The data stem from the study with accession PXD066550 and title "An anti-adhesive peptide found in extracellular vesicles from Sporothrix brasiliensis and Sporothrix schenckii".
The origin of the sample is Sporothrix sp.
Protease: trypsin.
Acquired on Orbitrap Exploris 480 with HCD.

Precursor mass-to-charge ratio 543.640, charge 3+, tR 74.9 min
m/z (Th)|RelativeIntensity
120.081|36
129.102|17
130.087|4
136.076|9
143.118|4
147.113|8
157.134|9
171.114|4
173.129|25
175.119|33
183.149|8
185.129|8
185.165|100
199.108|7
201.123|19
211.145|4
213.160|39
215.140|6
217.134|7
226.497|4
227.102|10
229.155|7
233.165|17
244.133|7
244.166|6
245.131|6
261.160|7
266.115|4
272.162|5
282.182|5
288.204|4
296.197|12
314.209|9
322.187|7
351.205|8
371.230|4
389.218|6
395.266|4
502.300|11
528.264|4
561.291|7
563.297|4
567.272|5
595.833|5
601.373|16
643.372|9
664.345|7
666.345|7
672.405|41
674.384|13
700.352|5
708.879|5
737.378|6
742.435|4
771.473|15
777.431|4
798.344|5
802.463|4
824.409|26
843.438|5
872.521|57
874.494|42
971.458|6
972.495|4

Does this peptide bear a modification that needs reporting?
Yes. To be listed: deamidation on N6.

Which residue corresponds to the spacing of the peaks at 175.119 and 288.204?
The distance between the peaks is 113.085, which fits the residue mass of leucine or isoleucine (L/I), 113.084.

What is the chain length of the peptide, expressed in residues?
Length: 15 residues.

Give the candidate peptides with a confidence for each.
  VIPELN[Deamidated]GKLTGMSLR 95%

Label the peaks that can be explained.
175.119 y1; 185.165 a2; 213.160 b2; 245.131 y4-NH3++; 272.162 LTG internal; 288.204 y2; 389.218 y7++; 563.297 y5; 595.833 y11++; 664.345 y6; 708.879 y13++; 777.431 y7

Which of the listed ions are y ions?
y1, y2, y5, y6, y7, y11 and y13.

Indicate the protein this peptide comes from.
Glyceraldehyde-3-phosphate dehydrogenase (SEUCBS140593_008336, A0ABP0CLC3, Sporothrix eucalyptigena), residues 219 to 233 (not unique: other genes encoding it, 2).

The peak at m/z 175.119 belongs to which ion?
m/z 175.119 is y1: the last residue (R), charge 1+.